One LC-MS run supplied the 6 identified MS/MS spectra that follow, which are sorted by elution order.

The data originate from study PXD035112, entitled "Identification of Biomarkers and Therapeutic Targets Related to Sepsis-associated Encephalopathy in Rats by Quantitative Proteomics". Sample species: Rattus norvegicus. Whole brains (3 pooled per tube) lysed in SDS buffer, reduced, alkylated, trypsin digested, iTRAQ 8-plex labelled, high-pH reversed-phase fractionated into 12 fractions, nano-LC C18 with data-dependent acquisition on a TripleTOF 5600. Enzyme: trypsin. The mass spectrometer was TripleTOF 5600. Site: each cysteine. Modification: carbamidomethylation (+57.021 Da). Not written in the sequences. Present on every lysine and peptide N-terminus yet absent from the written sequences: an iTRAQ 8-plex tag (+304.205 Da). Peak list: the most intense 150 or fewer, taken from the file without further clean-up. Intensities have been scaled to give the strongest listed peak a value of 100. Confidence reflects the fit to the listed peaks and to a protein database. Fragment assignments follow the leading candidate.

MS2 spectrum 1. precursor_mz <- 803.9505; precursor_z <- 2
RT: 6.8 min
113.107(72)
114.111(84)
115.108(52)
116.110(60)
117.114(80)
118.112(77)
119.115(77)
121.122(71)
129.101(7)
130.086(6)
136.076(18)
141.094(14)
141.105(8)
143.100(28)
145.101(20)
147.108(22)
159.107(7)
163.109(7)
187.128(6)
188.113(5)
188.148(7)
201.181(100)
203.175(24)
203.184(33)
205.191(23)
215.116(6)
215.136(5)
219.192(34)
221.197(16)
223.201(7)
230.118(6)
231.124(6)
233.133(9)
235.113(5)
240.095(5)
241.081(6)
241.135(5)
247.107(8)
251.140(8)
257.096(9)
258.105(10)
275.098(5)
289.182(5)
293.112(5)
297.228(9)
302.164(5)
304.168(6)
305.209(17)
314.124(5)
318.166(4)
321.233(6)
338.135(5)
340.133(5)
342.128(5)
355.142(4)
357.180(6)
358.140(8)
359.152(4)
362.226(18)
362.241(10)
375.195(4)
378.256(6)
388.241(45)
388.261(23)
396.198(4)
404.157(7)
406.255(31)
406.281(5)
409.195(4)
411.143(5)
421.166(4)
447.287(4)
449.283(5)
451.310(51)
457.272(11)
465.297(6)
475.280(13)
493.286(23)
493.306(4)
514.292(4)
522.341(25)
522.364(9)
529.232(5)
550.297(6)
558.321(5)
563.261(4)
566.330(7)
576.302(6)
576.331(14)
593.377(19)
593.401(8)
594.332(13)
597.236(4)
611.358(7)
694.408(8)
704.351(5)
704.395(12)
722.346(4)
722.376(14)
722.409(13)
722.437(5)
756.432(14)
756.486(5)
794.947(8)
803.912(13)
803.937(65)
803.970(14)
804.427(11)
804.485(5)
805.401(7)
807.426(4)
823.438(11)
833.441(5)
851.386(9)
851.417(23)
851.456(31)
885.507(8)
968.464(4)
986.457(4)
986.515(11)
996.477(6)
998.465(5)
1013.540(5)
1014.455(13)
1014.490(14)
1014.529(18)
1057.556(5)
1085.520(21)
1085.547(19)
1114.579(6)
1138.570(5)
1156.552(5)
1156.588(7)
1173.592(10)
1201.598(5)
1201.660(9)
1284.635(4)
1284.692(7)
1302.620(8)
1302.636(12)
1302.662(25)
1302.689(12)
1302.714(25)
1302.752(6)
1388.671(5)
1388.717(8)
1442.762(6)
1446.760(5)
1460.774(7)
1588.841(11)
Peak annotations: 113.107 is tag reporter | 114.111 is tag reporter | 115.108 is tag reporter | 116.110 is tag reporter | 117.114 is tag reporter | 118.112 is tag reporter | 119.115 is tag reporter | 121.122 is tag reporter | 136.076 is imm. Y | 406.255 is b_1 | 451.310 is y_1 | 465.297 is a_2 | 475.280 is b_2-H2O | 493.286 is b_2 | 522.364 is y_2 | 576.331 is b_3-H2O | 593.401 is y_3 | 594.332 is b_3 | 694.408 is a_4 | 704.395 is b_4-H2O | 722.409 is b_4 | 794.947 is prec-H2O²⁺ | 833.441 is b_5-H2O | 851.456 is b_5 | 885.507 is y_5 | 986.515 is a_6 | 996.477 is b_6-H2O | 1013.540 is y_6 | 1014.490 is b_6 | 1057.556 is a_7 | 1085.547 is b_7 | 1138.570 is b_8-H2O | 1156.588 is b_8 | 1201.660 is y_8
Putative peptide: TSTQEYAAK
Reliability: confident, 99%
Other possibilities: -
Mods: only the fixed ones; Molecular formula: C56[13C]14H115N17[15N]2O23; Calculated monoisotopic mass: 1605.8824 Da; Species: Rattus norvegicus; Measured neutral mass: 1605.886 Da

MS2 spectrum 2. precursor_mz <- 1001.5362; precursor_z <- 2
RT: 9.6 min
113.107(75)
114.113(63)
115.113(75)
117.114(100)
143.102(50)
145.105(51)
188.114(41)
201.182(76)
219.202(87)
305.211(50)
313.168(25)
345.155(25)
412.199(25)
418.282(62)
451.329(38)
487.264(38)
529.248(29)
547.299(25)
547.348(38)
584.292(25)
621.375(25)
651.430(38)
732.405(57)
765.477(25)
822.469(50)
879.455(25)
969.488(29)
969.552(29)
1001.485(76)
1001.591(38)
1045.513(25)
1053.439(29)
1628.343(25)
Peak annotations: 113.107 is tag reporter | 114.113 is tag reporter | 115.113 is tag reporter | 117.114 is tag reporter | 305.211 is cleaved tag | 547.348 is b_2 | 651.430 is y_3 | 732.405 is b_4 | 765.477 is y_4 | 879.455 is b_5
Putative peptide: LEGQM(ox)GEDGNSIK
Reliability: probable, 90%
Other possibilities: -
Mods: oxidation on M5; Molecular formula: C69[13C]14H140N22[15N]2O30S; Calculated monoisotopic mass: 2001.0298 Da; Species: Rattus norvegicus; Measured neutral mass: 2001.058 Da

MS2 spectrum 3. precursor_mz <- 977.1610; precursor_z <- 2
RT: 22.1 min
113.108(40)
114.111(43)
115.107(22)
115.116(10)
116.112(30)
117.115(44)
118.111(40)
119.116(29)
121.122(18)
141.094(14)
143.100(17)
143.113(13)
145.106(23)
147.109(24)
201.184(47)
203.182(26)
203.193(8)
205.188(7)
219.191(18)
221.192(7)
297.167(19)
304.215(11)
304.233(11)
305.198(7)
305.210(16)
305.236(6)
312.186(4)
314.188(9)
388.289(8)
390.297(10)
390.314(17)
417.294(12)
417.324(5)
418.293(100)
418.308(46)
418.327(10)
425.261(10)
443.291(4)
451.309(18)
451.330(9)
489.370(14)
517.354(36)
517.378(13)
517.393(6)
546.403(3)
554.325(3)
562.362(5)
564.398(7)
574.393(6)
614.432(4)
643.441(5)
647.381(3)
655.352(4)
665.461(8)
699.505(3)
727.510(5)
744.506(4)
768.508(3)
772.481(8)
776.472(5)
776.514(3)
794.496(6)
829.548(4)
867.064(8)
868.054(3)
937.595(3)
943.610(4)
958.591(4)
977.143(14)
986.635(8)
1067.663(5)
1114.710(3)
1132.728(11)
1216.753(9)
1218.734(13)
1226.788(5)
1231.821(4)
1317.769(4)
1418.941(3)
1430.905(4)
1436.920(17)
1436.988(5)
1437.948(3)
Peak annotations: 113.108 is tag reporter | 114.111 is tag reporter | 115.107 is tag reporter | 115.116 is tag reporter | 116.112 is tag reporter | 117.115 is tag reporter | 118.111 is tag reporter | 119.116 is tag reporter | 121.122 is tag reporter | 390.297 is a_1 | 418.293 is b_1 | 489.370 is a_2 | 564.398 is y_2 | 643.441 is internal PLK | 665.461 is y_3 | 699.505 is a_4 | 727.510 is b_4 | 768.508 is y_8²⁺ | 776.472 is y_4-H2O | 794.496 is y_4 | 977.143 is prec²⁺ | 1226.788 is y_5 | 1418.941 is y_7-H2O | 1436.920 is y_7
Putative peptide: LVPLKETIK
Reliability: confident, 99%
Other possibilities: -
Mods: only the fixed ones; Molecular formula: C70[13C]21H161N20[15N]3O22; Calculated monoisotopic mass: 1952.2802 Da; Measured neutral mass: 1952.307 Da

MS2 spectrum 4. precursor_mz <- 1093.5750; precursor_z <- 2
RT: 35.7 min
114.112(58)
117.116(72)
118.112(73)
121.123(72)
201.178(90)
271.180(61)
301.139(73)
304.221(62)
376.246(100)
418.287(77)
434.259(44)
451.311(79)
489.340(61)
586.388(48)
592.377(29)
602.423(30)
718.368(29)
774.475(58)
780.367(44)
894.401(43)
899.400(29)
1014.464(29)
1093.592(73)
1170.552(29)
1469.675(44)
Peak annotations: 114.112 is tag reporter | 117.116 is tag reporter | 118.112 is tag reporter | 121.123 is tag reporter | 271.180 is y_2-NH3 | 489.340 is b_2 | 602.423 is b_3 | 774.475 is b_5 | 894.401 is y_7 | 1170.552 is y_9 | 1469.675 is y_12
Putative peptide: LALDGQNIYNACCTLR
Reliability: probable, 90%
Other possibilities: -
Mods: only the fixed ones; Molecular formula: C85[13C]7H152N27[15N]O29S2; Calculated monoisotopic mass: 2185.0927 Da; Species: Rattus norvegicus; Measured neutral mass: 2185.135 Da

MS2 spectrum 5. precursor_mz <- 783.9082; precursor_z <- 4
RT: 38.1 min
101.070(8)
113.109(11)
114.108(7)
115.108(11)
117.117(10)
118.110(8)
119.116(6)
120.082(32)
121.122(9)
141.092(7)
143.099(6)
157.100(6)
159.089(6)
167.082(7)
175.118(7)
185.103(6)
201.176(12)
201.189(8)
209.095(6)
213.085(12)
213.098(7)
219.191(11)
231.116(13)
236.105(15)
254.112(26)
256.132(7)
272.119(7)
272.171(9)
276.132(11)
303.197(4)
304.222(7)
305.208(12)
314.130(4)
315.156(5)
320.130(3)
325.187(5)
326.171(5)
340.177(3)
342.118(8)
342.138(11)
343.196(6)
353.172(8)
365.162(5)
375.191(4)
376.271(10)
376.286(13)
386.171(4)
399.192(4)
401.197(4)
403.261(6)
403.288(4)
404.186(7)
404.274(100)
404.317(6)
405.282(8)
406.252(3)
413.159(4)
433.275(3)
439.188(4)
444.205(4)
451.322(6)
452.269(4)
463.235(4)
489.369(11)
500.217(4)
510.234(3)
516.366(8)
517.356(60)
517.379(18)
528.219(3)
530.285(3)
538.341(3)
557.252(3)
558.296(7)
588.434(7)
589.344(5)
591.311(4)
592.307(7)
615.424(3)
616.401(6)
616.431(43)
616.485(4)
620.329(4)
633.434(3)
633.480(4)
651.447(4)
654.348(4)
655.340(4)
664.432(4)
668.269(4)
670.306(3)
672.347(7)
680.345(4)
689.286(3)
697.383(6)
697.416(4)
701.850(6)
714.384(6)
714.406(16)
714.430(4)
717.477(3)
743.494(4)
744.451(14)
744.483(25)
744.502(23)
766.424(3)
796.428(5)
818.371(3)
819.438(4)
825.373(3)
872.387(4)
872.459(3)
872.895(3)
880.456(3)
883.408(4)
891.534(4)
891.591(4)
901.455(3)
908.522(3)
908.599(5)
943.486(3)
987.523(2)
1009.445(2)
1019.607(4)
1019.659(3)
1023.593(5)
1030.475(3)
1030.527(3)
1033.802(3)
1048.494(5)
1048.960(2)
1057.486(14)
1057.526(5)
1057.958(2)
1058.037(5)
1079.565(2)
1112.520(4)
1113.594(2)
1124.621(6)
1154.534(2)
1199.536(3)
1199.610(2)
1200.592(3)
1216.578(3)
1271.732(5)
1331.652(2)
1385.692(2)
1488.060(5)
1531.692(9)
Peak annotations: 101.070 is imm. Q | 113.109 is tag reporter | 114.108 is tag reporter | 115.108 is tag reporter | 117.117 is tag reporter | 118.110 is tag reporter | 119.116 is tag reporter | 121.122 is tag reporter | 159.089 is imm. W | 175.118 is y_1 | 272.171 is y_2 | 305.208 is cleaved tag | 376.286 is a_1 | 404.186 is internal QFQ | 404.274 is b_1 | 489.369 is a_2 | 517.356 is b_2 | 588.434 is a_3 | 616.431 is b_3 | 697.383 is y_6-NH3 | 701.850 is y_12²⁺ | 714.406 is y_6 | 744.483 is b_4 | 872.387 is y_15²⁺ | 872.895 is y_15²⁺ M+1 | 1019.607 is b_6 | 1048.494 is y_19-H2O²⁺ | 1048.960 is y_19-NH3²⁺ | 1057.486 is y_19²⁺ | 1112.520 is y_20-H2O²⁺ | 1216.578 is y_11 | 1531.692 is y_13
Putative peptide: VIVQFQPSSVPDEWGTTQDGQTRPR
Reliability: probable, 90%
Other possibilities: -
Mods: only the fixed ones; Molecular formula: C130[13C]7H214N39[15N]O44; Calculated monoisotopic mass: 3131.5943 Da; Species: Rattus norvegicus; Measured neutral mass: 3131.604 Da

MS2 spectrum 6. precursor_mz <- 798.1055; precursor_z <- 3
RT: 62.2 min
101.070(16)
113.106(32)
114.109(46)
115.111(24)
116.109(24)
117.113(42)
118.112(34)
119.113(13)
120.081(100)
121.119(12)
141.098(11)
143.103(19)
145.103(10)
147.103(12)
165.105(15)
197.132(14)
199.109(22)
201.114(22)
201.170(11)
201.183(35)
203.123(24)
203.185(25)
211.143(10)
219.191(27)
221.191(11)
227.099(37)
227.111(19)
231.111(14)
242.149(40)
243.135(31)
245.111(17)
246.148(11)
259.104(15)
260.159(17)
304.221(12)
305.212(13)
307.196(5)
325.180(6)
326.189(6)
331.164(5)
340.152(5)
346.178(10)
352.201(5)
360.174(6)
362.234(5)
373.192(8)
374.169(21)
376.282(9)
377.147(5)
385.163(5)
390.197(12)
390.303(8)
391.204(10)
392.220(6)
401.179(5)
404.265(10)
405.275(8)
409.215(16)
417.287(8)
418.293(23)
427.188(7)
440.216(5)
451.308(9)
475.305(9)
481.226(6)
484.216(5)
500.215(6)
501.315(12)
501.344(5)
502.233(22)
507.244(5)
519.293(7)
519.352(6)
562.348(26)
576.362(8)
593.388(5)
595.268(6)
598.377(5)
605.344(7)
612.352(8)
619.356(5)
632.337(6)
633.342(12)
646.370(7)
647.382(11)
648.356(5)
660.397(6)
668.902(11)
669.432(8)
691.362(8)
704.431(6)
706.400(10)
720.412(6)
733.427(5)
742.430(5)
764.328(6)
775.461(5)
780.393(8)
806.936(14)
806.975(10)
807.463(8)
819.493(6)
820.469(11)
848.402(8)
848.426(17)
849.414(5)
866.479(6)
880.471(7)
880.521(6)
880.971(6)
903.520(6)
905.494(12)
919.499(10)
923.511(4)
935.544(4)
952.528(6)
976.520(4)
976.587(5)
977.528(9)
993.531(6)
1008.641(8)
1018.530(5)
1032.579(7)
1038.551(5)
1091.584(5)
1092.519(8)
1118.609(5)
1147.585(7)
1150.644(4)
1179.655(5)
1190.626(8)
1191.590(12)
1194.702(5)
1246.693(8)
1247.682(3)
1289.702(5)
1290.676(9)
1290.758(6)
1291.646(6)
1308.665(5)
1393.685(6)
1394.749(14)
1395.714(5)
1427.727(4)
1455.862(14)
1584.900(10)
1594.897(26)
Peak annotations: 101.070 is imm. Q | 113.106 is tag reporter | 114.109 is tag reporter | 115.111 is tag reporter | 116.109 is tag reporter | 117.113 is tag reporter | 118.112 is tag reporter | 119.113 is tag reporter | 121.119 is tag reporter | 242.149 is y_2-H2O | 243.135 is y_2-NH3 | 260.159 is y_2 | 305.212 is cleaved tag | 390.197 is y_3-NH3 | 390.303 is a_1 | 418.293 is b_1 | 519.352 is b_2 | 562.348 is b_5²⁺ | 576.362 is b_3 | 660.397 is b_7-NH3²⁺ | 668.902 is b_7²⁺ | 733.427 is b_8-H2O²⁺ | 742.430 is b_8²⁺ | 780.393 is y_6 | 806.975 is b_9²⁺ | 993.531 is b_12²⁺ | 1594.897 is b_9-H2O
Putative peptide: LTGKDVNFEFPEFQL
Reliability: confident, 99%
Other possibilities: -
Mods: only the fixed ones; Molecular formula: C98[13C]14H170N24[15N]2O31; Calculated monoisotopic mass: 2391.2936 Da; Measured neutral mass: 2391.295 Da